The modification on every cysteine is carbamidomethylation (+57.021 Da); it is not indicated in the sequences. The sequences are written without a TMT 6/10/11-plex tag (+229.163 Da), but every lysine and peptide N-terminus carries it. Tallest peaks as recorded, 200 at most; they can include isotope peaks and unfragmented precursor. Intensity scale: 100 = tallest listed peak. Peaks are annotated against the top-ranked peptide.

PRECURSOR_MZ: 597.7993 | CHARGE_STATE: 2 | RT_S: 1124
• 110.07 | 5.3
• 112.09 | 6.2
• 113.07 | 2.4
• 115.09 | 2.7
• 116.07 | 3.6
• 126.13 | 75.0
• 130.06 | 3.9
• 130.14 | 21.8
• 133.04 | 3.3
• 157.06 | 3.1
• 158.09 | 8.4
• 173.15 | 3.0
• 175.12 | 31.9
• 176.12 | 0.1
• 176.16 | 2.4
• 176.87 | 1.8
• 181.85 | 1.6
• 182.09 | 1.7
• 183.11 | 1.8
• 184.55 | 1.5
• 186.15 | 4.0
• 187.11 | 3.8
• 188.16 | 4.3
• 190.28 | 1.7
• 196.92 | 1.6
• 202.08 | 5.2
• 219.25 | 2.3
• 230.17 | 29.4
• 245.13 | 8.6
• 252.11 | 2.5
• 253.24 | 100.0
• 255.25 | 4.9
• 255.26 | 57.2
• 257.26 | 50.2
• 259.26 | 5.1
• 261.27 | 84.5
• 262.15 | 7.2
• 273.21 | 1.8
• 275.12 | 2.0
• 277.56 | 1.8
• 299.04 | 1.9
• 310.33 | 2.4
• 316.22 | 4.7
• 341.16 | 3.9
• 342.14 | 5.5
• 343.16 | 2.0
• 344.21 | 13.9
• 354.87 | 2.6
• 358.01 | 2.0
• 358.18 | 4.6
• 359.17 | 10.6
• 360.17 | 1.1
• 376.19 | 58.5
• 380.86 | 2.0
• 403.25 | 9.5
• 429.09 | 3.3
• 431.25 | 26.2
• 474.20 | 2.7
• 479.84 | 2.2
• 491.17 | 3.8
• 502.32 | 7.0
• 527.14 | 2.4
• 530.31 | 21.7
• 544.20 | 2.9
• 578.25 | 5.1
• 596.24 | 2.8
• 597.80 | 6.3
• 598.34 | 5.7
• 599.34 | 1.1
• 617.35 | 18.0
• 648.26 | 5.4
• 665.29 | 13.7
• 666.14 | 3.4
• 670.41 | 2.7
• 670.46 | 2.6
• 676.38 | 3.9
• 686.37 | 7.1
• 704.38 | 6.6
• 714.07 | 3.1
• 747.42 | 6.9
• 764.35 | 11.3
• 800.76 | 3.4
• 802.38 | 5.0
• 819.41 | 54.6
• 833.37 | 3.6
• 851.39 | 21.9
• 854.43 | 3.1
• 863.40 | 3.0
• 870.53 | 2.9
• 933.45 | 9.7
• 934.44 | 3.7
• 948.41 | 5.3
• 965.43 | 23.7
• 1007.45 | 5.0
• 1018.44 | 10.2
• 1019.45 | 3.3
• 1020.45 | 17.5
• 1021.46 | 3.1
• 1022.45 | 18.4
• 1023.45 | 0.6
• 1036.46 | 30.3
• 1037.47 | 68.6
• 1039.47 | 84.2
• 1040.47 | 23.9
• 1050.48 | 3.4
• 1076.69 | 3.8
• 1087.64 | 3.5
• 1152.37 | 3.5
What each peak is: 175.12 [y_1]; 262.15 [y_2]; 376.19 [y_3]; 578.25 [y_5]; 665.29 [y_6]; 764.35 [y_7]; 851.39 [y_8]; 344.21 [b_1]; 431.25 [b_2]; 530.31 [b_3]; 617.35 [b_4]; 704.38 [b_5]; 819.41 [b_6]; 933.45 [b_7]; 158.09 [y_1-NH3]; 245.13 [y_2-NH3]; 358.18 [y_3-H2O]; 359.17 [y_3-NH3]; 474.20 [y_4-NH3]; 648.26 [y_6-NH3]; 833.37 [y_8-H2O]; 686.37 [b_5-H2O]; 802.38 [b_6-NH3]; 316.22 [a_1]; 403.25 [a_2]; 502.32 [a_3]; 676.38 [a_5]; 597.80 [parent²⁺]; 112.09 [immonium R-NH3]; 230.17 [intact tag]; 126.13 [reporter ion]; 130.14 [reporter ion]; 176.12 [y_1 13C]; 360.17 [y_3-NH3 13C]
Ranked matches:
1. NSVSSDNSR: 99%
Modifications: only the fixed ones; Elemental formula: C43[13C]4H80N15[15N]O20; Matched intensity: 41%; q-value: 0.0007; From protein: Uncharacterized protein (AM593_03328, A0A3L5TSG4); Residues: 77-85; Precursor neutral mass: 1193.584 Da; Residues whose order the peaks leave open: none

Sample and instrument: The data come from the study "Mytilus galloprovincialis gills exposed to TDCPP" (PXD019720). The biological source of the sample is Mytilus galloprovincialis. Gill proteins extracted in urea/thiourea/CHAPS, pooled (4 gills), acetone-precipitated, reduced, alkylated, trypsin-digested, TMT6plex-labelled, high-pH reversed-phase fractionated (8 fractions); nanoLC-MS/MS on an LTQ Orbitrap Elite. Peptides were generated by digestion with trypsin. Data were collected on LTQ Orbitrap Elite.